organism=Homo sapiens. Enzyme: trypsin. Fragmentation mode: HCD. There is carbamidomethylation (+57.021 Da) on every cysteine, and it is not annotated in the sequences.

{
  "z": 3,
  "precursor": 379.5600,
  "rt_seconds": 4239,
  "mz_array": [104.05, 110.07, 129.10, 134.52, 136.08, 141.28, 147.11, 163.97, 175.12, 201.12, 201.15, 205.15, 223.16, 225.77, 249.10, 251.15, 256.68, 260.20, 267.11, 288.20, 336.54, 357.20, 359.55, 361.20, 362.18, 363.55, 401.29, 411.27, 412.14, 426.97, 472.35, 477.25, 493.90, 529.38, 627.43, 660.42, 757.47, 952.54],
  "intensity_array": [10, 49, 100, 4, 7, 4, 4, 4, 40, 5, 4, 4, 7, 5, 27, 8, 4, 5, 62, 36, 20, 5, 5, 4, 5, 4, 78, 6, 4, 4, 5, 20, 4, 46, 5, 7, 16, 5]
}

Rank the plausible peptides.
[Acetyl]-SHLPMKLLR (almost certain)

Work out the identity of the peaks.
| m/z | ion |
|---|---|
| 401.29 | y3 |
| 267.11 | b2 |
| 110.07 | imm. H |
| 529.38 | y4 |
| 175.12 | y1 |
| 288.20 | y2 |
| 249.10 | b2-H2O |
| 336.54 | y8^3 |
| 477.25 | b4 |
| 757.47 | y6 |
| 104.05 | imm. M |
| 251.15 | internal HL |
| 223.16 | internal HL-CO |
| 660.42 | y5 |
| 357.20 | internal PMK |
| 362.18 | b3-H2O |
| 256.68 | y4-NH3^2 |
| 201.15 | y3^2 |